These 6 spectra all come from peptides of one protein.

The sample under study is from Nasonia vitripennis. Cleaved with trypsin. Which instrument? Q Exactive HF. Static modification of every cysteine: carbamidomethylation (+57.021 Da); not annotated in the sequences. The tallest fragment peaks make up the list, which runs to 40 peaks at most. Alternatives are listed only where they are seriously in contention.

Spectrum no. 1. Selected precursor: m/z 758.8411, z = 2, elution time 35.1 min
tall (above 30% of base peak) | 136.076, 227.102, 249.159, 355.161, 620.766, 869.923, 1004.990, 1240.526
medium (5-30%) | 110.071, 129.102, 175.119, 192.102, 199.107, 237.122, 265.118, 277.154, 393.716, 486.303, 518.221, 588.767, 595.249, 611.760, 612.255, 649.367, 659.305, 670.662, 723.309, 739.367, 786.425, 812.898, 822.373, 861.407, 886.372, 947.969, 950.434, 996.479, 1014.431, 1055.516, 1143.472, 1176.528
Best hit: YLPEQYQSM(ox)ADR
Certainty: 0.99
Annotation: 175.119 -> y1 +R, 595.249 -> y5, 723.309 -> y6 +Q, 886.372 -> y7 +Y, 1014.431 -> y8 +Q, 1143.472 -> y9 +E, 1240.526 -> y10 +P, 620.766 -> y10^2+, 277.154 -> b2 +YL, 822.373 -> y7-64, 1176.528 -> y10-64, 588.767 -> y10-64^2+, 611.760 -> y10-18^2+, 612.255 -> y10-17^2+, 249.159 -> a2, 199.107 -> PE-28 internal, 227.102 -> PE internal, 355.161 -> PEQ internal, 518.221 -> PEQY internal, 136.076 -> Imm-Y
Probably mixed in: YTNGVNFPGRDEHHYITPR, 3+, precursor 758.37. Ions: 265.118 -> b2, 486.303 -> y4, 649.367 -> y5, 786.425 -> y6, 950.434 -> b9

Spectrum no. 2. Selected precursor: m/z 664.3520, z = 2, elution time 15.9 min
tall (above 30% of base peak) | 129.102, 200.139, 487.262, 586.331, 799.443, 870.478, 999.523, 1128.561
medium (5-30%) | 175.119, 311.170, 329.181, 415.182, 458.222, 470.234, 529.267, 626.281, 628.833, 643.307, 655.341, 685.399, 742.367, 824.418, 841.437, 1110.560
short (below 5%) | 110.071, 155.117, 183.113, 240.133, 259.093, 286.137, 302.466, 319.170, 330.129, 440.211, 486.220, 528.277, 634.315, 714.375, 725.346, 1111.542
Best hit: AKEEANVVPAGSR
Certainty: 0.99
Annotation: 175.119 -> y1 +R, 319.170 -> y3 +GS, 487.262 -> y5 +PA, 586.331 -> y6 +V, 685.399 -> y7 +V, 799.443 -> y8 +N, 870.478 -> y9 +A, 999.523 -> y10 +E, 1128.561 -> y11 +E, 628.833 -> y12^2+ +K, 200.139 -> b2 +AK, 329.181 -> b3 +E, 458.222 -> b4 +E, 529.267 -> b5 +A, 643.307 -> b6 +N, 742.367 -> b7 +V, 841.437 -> b8 +V, 470.234 -> y5-17, 1110.560 -> y11-18, 1111.542 -> y11-17, 183.113 -> b2-17, 311.170 -> b3-18, 440.211 -> b4-18, 626.281 -> b6-17, 725.346 -> b7-17, 824.418 -> b8-17, 714.375 -> a7, 655.341 -> precursor-18^2+, 259.093 -> EE internal, 330.129 -> EEA internal

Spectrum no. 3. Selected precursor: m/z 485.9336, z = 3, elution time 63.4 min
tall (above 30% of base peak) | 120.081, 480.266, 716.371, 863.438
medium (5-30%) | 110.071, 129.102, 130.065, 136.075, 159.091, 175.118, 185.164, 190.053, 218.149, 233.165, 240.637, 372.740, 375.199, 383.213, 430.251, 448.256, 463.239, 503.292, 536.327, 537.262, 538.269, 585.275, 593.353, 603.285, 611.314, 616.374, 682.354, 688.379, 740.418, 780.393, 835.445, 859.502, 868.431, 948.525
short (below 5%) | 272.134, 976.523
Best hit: RDPFSLFIPAHR
Certainty: 0.99
Annotation: 175.118 -> y1 +R, 383.213 -> y3 +AH, 480.266 -> y4 +P, 240.637 -> y4^2+, 593.353 -> y5 +I, 740.418 -> y6 +F, 272.134 -> b2 +RD, 603.285 -> b5 +PFS, 716.371 -> b6 +L, 863.438 -> b7 +F, 976.523 -> b8 +I, 463.239 -> y4-17, 585.275 -> b5-18, 688.379 -> a6, 835.445 -> a7, 948.525 -> a8, 110.071 -> Imm-H, 120.081 -> Imm-F

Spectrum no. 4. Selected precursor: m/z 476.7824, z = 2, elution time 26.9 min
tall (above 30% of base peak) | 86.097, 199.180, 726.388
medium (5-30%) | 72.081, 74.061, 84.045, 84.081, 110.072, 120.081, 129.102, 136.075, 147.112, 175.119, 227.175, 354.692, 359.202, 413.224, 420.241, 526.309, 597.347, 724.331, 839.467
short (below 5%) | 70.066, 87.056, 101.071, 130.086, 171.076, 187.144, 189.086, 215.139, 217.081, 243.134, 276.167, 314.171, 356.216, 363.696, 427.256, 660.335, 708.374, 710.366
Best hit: ILEAIHTR
Certainty: 0.99
Annotation: 175.119 -> y1 +R, 276.167 -> y2 +T, 413.224 -> y3 +H, 526.309 -> y4 +I, 597.347 -> y5 +A, 726.388 -> y6 +E, 363.696 -> y6^2+, 839.467 -> y7 +L, 420.241 -> y7^2+, 227.175 -> b2 +IL, 356.216 -> b3 +E, 427.256 -> b4 +A, 708.374 -> y6-18, 354.692 -> y6-18^2+, 199.180 -> a2, 215.139 -> LE-28 internal, 243.134 -> LE internal, 314.171 -> LEA internal, 74.061 -> Imm-T, 84.045 -> Imm-E-18, 86.097 -> Imm-L/I, 110.072 -> Imm-H

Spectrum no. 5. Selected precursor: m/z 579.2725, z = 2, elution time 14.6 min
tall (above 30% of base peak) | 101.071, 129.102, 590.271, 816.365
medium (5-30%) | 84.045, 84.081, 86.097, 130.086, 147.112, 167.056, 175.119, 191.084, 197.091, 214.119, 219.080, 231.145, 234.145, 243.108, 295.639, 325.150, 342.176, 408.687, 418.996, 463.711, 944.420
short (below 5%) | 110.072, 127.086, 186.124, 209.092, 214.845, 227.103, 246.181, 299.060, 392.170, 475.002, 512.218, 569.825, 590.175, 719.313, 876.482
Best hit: VNQPEPTGCR
Certainty: 0.99
Annotation: 175.119 -> y1 +R, 392.170 -> y3 +GC, 590.271 -> y5 +PT, 295.639 -> y5^2+, 719.313 -> y6 +E, 816.365 -> y7 +P, 408.687 -> y7^2+, 944.420 -> y8 +Q, 214.119 -> b2 +VN, 342.176 -> b3 +Q, 463.711 -> y8-18^2+, 197.091 -> b2-17, 325.150 -> b3-17, 186.124 -> a2, 209.092 -> PE-18 internal, 227.103 -> PE internal, 243.108 -> NQ internal, 84.045 -> Imm-E-18, 101.071 -> Imm-Q

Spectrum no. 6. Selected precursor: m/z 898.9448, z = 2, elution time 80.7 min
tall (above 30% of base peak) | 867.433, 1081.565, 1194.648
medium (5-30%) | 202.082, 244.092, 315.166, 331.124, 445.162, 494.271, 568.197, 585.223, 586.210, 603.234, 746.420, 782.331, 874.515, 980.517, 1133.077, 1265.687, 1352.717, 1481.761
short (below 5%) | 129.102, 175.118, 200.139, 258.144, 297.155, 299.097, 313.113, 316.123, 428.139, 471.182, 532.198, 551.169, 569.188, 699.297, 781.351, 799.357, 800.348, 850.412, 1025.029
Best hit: NSNESAITIPFEATFR
Certainty: 0.99
Annotation: 175.118 -> y1 +R, 494.271 -> y4 +ATF, 867.433 -> y7 +PFE, 980.517 -> y8 +I, 1081.565 -> y9 +T, 1194.648 -> y10 +I, 1265.687 -> y11 +A, 1352.717 -> y12 +S, 1481.761 -> y13 +E, 202.082 -> b2 +NS, 316.123 -> b3 +N, 445.162 -> b4 +E, 532.198 -> b5 +S, 603.234 -> b6 +A, 850.412 -> y7-17, 299.097 -> b3-17, 428.139 -> b4-17, 585.223 -> b6-18, 586.210 -> b6-17, 699.297 -> b7-17, 799.357 -> b8-18, 244.092 -> NE internal, 313.113 -> SNE-18 internal, 331.124 -> SNE internal

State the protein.
Tyrosinase copper-binding domain-containing protein (100116823, A0A7M6UVN2).

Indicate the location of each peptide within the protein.
YLPEQYQSMADR (33-44), RDPFSLFIPAHR (76-87), AKEEANVVPAGSR (161-173), ILEAIHTR (314-321), NSNESAITIPFEATFR (543-558), VNQPEPTGCR (613-622).

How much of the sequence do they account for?
71 of 691 residues (10%).